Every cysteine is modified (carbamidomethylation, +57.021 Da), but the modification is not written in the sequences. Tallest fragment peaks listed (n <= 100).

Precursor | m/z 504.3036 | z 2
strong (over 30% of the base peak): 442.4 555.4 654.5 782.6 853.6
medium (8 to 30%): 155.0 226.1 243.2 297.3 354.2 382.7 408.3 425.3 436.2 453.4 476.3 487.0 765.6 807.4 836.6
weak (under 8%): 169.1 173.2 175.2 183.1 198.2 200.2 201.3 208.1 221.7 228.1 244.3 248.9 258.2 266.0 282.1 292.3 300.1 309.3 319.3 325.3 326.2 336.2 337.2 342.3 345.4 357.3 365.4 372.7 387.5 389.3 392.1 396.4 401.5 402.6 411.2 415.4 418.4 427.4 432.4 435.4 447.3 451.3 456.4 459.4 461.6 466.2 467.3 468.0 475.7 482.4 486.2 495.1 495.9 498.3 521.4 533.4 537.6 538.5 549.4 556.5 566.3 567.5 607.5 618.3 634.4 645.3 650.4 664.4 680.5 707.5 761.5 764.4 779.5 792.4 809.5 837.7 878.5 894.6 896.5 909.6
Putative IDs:
  GPAQVIPAVR (99%)
Formula: C45H78N14O12
Error: +0.3 ppm
Share of listed intensity explained: 63%
Backbone bonds with an ion: 7 of 9
Order taken from the database: G1-P2, A8-V9
Fragment assignments: 654.5 -> y6 | 555.4 -> y5 | 853.6 -> y8 | 442.4 -> y4 | 782.6 -> y7 | 354.2 -> b4 | 765.6 -> y7-NH3 | 155.0 -> b2 | 436.2 -> b5-NH3 | 226.1 -> b3 | 425.3 -> y4-NH3 or a5 | 836.6 -> y8-NH3 | 453.4 -> b5 | 566.3 -> b6 | 337.2 -> b4-NH3 | 556.5 -> y5 isotope | 175.2 -> y1 | 326.2 -> a4 | 549.4 -> b6-NH3 | 435.4 -> b5-H2O | 336.2 -> b4-H2O | 345.4 -> y3 | 198.2 -> a3 | 837.7 -> y8-NH3 isotope

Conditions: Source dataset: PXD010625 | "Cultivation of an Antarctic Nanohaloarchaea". The proteins were cleaved with trypsin. Instrument: Orbitrap Fusion Lumos. Expect fragment mass errors of up to 0.5 m/z.